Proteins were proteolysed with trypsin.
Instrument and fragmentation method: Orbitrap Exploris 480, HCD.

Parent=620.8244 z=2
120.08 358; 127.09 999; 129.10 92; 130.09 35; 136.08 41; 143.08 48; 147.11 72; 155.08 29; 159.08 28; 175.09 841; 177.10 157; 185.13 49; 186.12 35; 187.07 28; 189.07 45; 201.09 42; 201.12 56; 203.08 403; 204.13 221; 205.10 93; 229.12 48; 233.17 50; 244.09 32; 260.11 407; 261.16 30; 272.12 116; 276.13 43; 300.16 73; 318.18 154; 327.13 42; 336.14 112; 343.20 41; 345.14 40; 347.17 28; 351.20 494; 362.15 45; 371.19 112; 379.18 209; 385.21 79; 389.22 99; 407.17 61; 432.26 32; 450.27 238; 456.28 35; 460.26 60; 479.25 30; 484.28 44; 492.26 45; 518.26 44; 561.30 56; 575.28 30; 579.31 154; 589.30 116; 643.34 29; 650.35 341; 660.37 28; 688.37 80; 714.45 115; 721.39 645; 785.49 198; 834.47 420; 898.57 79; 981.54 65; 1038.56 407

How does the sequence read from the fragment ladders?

Converting the precursor at m/z 620.8244 (2+) to neutral mass gives 1239.634 Da.

Beginning at water plus a proton (19.018), read the y ions from the C-terminus:
y1 147.11: +128.09 = K
y2 204.13: +57.02 = G
y3 351.20: +147.07 = F
y4 450.27: +99.07 = V
y5 579.31: +129.04 = E
y6 650.35: +71.04 = A
y7 721.39: +71.04 = A
y8 834.47: +113.08 = L/I
y9 981.54: +147.07 = F
y10 1038.56: +57.02 = G
Final y -> MH+: 202.08 = a gap that may be A + M, or T + T (this step gives no order)

b series from the N-terminal end, starting value H+ (1.007):
b2 203.08: +202.07 = a gap that may be A + M, or D + S (this step gives no order)
b3 260.11: +57.03 = G
b4 407.17: +147.06 = F

That gives <202.07>GFLAAEVFGK; these steps do not settle the rest. Each L may be isoleucine.

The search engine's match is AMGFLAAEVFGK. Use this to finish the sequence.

AM weighs 202.078, for the gap of 202.07.
The peptide's calculated mass is 1239.632 Da.

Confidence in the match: 0.99
What each peak is:
a_2 175.09
y_7 721.39
y_3 351.20
y_8 834.47
b_3 260.11
y_10 1038.56
b_2 203.08
imm. F 120.08
y_6 650.35
y_4 450.27
y_2 204.13
a_4 379.18
int(GF-CO) 177.10
int(GFL) 318.18
y_5 579.31
int(AAE) 272.12
int(MGF) 336.14
int(AAEV) 371.19
int(GFLA) 389.22
int(GF) 205.10
y_1-H2O 129.10
int(LAAE) 385.21
int(AEV) 300.16
y_1 147.11
y_9 981.54
b_4 407.17
int(EV-CO) 201.12
y_5-H2O 561.30
int(FL-CO) 233.17
int(LA) 185.13
int(EV) 229.12
int(AA) 143.08
int(MG) 189.07
int(AE) 201.09
y_2-H2O 186.12
y_1-NH3 130.09
y_4-H2O 432.26
int(FL) 261.16